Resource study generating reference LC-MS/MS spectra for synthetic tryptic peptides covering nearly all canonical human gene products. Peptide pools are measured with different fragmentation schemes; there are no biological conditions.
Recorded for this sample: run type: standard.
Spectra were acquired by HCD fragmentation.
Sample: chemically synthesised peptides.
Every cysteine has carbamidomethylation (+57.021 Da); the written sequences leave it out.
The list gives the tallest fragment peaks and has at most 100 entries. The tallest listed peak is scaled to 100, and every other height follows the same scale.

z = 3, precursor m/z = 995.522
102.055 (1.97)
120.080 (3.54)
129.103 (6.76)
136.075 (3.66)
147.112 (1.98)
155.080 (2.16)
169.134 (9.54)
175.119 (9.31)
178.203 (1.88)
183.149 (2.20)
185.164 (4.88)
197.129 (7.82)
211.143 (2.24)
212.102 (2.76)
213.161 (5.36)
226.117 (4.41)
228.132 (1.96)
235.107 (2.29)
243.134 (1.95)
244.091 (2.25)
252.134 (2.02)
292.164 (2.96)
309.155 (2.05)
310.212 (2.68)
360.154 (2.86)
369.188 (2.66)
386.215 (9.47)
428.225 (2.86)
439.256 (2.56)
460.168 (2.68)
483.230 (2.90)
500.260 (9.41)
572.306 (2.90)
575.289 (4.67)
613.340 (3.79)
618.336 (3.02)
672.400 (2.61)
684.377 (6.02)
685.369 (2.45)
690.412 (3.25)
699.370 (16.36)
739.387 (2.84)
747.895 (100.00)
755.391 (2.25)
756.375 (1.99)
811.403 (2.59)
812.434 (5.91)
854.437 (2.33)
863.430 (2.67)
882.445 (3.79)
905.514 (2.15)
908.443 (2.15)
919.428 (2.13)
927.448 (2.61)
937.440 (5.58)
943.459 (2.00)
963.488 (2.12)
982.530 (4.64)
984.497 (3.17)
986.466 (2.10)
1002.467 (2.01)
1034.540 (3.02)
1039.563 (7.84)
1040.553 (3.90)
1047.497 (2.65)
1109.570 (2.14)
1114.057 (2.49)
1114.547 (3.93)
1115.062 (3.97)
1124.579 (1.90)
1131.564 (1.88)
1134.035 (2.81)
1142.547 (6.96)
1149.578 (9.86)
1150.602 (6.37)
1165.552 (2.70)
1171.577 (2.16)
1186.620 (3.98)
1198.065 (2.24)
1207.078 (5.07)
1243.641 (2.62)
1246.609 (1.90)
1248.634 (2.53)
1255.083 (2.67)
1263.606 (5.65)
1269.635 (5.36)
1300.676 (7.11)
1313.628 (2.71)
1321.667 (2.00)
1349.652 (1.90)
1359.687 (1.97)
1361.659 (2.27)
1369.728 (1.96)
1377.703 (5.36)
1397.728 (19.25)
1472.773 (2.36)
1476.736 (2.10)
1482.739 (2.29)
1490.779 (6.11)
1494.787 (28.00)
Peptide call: VLYKSVSQEDVELPPGGFGGLQALNPNR
Probability: 99%
Modifications: none; Calculated mass: 2983.5403 Da; Explained intensity: 66%; Cleavages seen: 20 of 27; Measured neutral mass: 2983.544 Da; Order not fixed by the main ion series: V1-L2, Y3-V6, S7-Q8, G20-L21, P26-N27
Fragment assignments:
747.895,y15++
1494.787,y15
1397.728,y14
699.370,y14++
1149.578,b10
386.215,y3
500.260,y4
175.119,y1
1039.563,y10
1300.676,y13
1490.779,b13
684.377,y6
812.434,y7
213.161,b2
1377.703,b12
185.164,a2
575.289,b10++
982.530,y9
1186.620,y11
613.340,y5
136.075,imm(Y)
120.080,imm(F)
690.412,b6
1034.540,b9
292.164,internal YK
483.230,y4-NH3
739.387,y15-NH3++
212.102,internal NP
460.168,internal SQED
369.188,y3-NH3
1243.641,y12
672.400,b6-H2O
439.256,internal VELP
1248.634,b11
1472.773,b13-H2O
211.143,internal LP
183.149,internal LP-CO
155.080,internal PG
905.514,b8
309.155,internal PPGG
252.134,internal PPG
1359.687,b12-H2O
102.055,imm(E)
228.132,internal LN
243.134,internal EL
1131.564,b10-H2O